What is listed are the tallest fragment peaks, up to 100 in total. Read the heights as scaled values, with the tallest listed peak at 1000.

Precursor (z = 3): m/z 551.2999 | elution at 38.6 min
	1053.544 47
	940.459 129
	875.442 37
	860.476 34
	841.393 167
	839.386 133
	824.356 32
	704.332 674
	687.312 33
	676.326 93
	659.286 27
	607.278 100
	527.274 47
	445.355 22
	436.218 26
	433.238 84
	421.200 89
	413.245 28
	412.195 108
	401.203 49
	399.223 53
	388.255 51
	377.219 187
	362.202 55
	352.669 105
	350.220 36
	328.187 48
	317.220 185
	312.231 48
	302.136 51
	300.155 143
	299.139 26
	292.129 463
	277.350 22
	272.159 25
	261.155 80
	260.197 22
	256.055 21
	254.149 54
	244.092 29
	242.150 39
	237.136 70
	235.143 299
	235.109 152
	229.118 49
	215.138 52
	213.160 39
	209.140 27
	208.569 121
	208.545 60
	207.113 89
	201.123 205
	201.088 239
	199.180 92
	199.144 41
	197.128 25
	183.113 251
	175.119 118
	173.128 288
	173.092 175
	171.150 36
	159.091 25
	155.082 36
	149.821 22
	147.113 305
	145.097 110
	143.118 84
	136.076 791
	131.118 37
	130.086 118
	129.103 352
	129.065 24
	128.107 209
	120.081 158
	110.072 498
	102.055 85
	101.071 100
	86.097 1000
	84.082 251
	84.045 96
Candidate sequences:
1. VTAEVVLVHPGGGSSSR (secure)
Chemical formula: C70H118N22O24
Intensity explained: 44%
Cleavages seen: 10 of 16
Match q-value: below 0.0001
Source protein: Dolichyl-diphosphooligosaccharide--protein glycosyltransferase subunit 1 (RPN1, A0ABI7X044)
Precursor neutral mass: 1650.878 Da
Order not shown by the fragments: V1-T2
Labelled peaks: 84.045 immonium E-H2O, 86.097 immonium L/I, 102.055 immonium E, 110.072 immonium H, 173.128 a2, 175.119 y1, 183.113 b2-H2O, 201.123 b2, 254.149 b3-H2O, 272.159 b3, 300.155 internal-AEV, 302.136 internal-TAE, 312.231 internal-VVL, 328.187 internal-EVV, 350.220 internal-LVH, 352.669 y8(2+), 399.223 internal-AEVV, 401.203 b4, 412.195 y9-H2O(2+), 421.200 y9(2+), 436.218 y4, 527.274 y11(2+), 607.278 y7, 687.312 y8-NH3, 704.332 y8, 824.356 y9-NH3, 841.393 y9, 940.459 y10, 1053.544 y11

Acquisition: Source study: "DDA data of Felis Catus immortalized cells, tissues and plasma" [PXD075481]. Sample species: Felis catus. Sample details: material: brain tissue; health: healthy. The proteins had been digested by trypsin. Which instrument and fragmentation? Q Exactive HF and HCD.